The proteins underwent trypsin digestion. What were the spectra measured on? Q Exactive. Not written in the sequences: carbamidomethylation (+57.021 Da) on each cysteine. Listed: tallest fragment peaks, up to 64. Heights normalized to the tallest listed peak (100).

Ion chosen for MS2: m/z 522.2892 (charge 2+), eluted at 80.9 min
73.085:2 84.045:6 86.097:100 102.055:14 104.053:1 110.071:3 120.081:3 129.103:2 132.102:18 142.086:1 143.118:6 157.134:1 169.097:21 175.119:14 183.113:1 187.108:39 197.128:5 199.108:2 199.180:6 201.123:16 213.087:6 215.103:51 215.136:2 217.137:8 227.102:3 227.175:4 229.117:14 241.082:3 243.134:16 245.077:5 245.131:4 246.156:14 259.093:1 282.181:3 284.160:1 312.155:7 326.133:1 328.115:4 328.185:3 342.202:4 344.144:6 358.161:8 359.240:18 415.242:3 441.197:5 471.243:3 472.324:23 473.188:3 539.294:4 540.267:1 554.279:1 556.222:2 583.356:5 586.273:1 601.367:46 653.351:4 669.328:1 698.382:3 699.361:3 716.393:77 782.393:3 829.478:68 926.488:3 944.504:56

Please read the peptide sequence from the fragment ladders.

Precursor m/z 522.2892, charge 2+, neutral mass 1042.564 Da.

The y series goes from the C-terminus, and its starting value is water plus a proton (19.018):
y1 175.119: +156.101 = R
y2 246.156: +71.037 = A
y3 359.240: +113.084 = L/I
y4 472.324: +113.084 = L/I
y5 601.367: +129.043 = E
y6 716.393: +115.026 = D
y7 829.478: +113.085 = L/I
y8 944.504: +115.026 = D
Subtracting the last y ion from MH+: 99.07 = V

b ions in order from the N-terminus, measured from a proton (1.007):
b2 215.103: +214.096 = perhaps D + V (order unknown)
b3 328.185: +113.082 = L/I

Record: peptide VDLDELLAR, matched; mass 1042.566 Da, calculated. The ladders do not distinguish L from I.

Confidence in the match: 99%
Matched peaks:
| m/z | ion |
|---|---|
| 84.045 | immonium E-H2O |
| 86.097 | immonium L/I |
| 102.055 | immonium E |
| 175.119 | y1 |
| 187.108 | a2 |
| 199.180 | internal LL-CO |
| 201.123 | internal DL-CO |
| 215.103 | b2 |
| 227.175 | internal LL |
| 229.117 | internal DL |
| 243.134 | internal EL |
| 245.077 | internal DE |
| 246.156 | y2 |
| 328.185 | b3 |
| 344.144 | internal DLD |
| 358.161 | internal LDE |
| 359.240 | y3 |
| 415.242 | y7 2+ |
| 471.243 | internal LDEL |
| 472.324 | y4 |
| 473.188 | internal DLDE |
| 583.356 | y5-H2O |
| 601.367 | y5 |
| 698.382 | y6-H2O |
| 699.361 | y6-NH3 |
| 716.393 | y6 |
| 829.478 | y7 |
| 926.488 | y8-H2O |
| 944.504 | y8 |